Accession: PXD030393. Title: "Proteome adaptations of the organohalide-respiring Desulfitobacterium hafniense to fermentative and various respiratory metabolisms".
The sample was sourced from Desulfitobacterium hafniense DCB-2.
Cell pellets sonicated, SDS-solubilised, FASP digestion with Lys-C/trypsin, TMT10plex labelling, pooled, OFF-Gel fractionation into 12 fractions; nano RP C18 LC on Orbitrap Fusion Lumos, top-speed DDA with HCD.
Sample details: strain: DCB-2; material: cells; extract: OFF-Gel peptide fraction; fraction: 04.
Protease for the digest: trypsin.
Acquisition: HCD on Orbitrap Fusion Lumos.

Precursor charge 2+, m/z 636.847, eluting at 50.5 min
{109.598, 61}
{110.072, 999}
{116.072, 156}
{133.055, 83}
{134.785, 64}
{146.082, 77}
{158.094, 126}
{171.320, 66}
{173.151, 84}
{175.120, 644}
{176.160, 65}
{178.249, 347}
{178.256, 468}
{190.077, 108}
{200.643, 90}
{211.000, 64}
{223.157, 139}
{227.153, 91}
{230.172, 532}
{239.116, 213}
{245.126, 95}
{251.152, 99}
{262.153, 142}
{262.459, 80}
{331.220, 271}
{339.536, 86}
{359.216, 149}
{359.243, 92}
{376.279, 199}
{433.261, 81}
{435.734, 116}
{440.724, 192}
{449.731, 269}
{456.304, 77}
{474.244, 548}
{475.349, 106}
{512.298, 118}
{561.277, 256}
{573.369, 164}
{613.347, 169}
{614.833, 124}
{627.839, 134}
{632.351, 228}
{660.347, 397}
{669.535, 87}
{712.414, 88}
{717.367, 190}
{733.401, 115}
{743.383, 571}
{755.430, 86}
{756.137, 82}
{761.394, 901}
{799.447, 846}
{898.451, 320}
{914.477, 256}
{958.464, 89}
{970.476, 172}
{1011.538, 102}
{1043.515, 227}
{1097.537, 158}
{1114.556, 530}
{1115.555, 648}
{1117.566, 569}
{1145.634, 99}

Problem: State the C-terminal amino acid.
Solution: It is arginine (R).

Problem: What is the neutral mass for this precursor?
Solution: 1271.679 Da, i.e. (m/z − 1.00728) × 2.

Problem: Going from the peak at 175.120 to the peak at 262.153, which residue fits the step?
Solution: The distance between the peaks is 87.033, which fits the residue mass of serine (S), 87.032.

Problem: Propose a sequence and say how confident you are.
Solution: [TMT6plex]-EDSVTHISR (prob. 0.99)

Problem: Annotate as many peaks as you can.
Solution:
110.07 imm H
158.09 y1-NH3
175.12 y1
223.16 internal HI-CO
230.17 cleaved tag
239.12 internal TH
245.13 y2-NH3
251.15 internal HI
262.15 y2
331.22 a1
359.22 b1
440.72 b6-H2O++
449.73 b6++
474.24 b2
512.30 y4
561.28 b3
613.35 y5
627.84 prec-H2O++
632.35 a4
660.35 b4
712.41 y6
733.40 a5
743.38 b5-H2O
761.39 b5
799.45 y7
898.45 b6
914.48 y8
1011.54 b7

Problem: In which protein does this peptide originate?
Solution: Putative signal transduction protein with CBS and DRTGG domains (Dhaf_2409, B8FTK3), residues 265 to 273.

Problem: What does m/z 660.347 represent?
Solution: m/z 660.347: b4, the first 4 residues (EDSV), charge 1+.

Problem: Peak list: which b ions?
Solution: b1, b2, b3, b4, b5, b6 and b7.

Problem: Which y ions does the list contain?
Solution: y1, y2, y4, y5, y6, y7 and y8.